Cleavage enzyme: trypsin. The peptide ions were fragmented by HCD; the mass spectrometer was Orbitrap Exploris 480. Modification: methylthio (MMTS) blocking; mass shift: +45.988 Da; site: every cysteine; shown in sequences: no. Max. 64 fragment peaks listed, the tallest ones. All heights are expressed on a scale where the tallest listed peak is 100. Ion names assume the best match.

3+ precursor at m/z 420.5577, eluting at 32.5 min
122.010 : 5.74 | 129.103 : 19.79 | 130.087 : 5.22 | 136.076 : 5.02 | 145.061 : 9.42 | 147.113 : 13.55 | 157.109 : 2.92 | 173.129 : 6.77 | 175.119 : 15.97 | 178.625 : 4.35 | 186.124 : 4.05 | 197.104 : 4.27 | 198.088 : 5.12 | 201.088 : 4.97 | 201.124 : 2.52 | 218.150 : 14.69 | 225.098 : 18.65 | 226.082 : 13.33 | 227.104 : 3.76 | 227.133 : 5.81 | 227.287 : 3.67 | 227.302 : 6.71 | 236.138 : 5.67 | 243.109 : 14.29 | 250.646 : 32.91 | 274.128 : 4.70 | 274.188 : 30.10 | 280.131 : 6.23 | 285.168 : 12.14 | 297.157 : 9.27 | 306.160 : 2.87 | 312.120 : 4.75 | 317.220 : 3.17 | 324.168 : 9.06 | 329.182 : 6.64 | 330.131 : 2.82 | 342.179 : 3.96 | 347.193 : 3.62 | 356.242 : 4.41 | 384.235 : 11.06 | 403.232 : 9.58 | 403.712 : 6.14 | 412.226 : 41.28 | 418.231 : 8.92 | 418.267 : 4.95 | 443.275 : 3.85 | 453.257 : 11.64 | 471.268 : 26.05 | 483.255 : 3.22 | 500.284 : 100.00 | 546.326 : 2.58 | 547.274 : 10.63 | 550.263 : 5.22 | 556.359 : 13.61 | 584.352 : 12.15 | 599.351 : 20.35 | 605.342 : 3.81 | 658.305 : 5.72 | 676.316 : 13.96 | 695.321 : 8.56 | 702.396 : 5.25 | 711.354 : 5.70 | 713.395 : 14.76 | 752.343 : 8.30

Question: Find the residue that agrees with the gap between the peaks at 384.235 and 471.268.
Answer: The match is serine (S): gap 87.033, residue mass 87.032.

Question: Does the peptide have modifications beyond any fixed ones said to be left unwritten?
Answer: Modifications to report: none.

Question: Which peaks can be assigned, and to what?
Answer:
- 471.268: b4
- 129.103: y1-18
- 713.395: b6
- 218.150: y2
- 676.316: y6
- 556.359: a5
- 147.113: y1
- 584.352: b5
- 285.168: b2
- 453.257: b4-18
- 384.235: b3
- 547.274: y5
- 418.231: y4
- 329.182: y3-18
- 227.133: b4-18(2+)
- 658.305: y6-18
- 236.138: b4(2+)
- 130.087: y1-17
- 312.120: internal-EEA-18
- 356.242: a3
- 443.275: a4
- 347.193: y3
- 330.131: internal-EEA
- 201.124: y2-17

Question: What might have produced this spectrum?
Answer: RQVSIEEAEAK, probability 99%

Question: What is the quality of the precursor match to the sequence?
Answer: The error is -0.4 ppm, given a calculated m/z of 420.5579.

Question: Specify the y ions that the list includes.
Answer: y1, y2, y3, y4, y5 and y6.